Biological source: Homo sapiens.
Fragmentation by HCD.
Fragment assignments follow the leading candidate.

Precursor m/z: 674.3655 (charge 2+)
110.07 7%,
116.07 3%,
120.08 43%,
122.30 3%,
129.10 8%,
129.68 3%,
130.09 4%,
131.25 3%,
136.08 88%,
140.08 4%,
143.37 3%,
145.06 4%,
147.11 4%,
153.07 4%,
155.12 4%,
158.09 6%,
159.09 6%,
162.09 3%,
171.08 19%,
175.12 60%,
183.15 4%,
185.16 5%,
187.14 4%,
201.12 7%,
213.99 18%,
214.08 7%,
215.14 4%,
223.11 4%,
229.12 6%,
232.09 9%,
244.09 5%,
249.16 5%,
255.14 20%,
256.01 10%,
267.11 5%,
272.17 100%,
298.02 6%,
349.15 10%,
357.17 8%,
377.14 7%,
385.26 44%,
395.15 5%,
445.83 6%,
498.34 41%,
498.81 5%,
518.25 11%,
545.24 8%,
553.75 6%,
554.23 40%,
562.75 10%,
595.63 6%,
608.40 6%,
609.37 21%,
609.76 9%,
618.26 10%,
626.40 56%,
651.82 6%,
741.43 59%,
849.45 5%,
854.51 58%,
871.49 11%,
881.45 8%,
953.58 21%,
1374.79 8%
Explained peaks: 272.17 = y2, 136.08 = immonium Y, 175.12 = y1, 741.43 = y6, 854.51 = y7, 626.40 = y5, 385.26 = y3, 498.34 = y4, 609.37 = y5-NH3, 953.58 = y8, 255.14 = y2-NH3, 232.09 = b3, 214.08 = b3-H2O, 377.14 = b4-H2O, 201.12 = int. LD-CO, 229.12 = int. LD, 158.09 = y1-NH3, 395.15 = b4, 244.09 = int. DQ, 145.06 = b2
Shortlist:
#1 SGSYVLDQILPR (0.99)
Calculated monoisotopic mass: 1346.7194 Da
Precursor mass error: -2.2 ppm
Bond coverage: 10 of 11
Source protein: Kallistatin (SERPINA4, P29622)
Taxon: Homo sapiens
Precursor neutral mass: 1346.716 Da
Residues the ladder does not order: S1-G2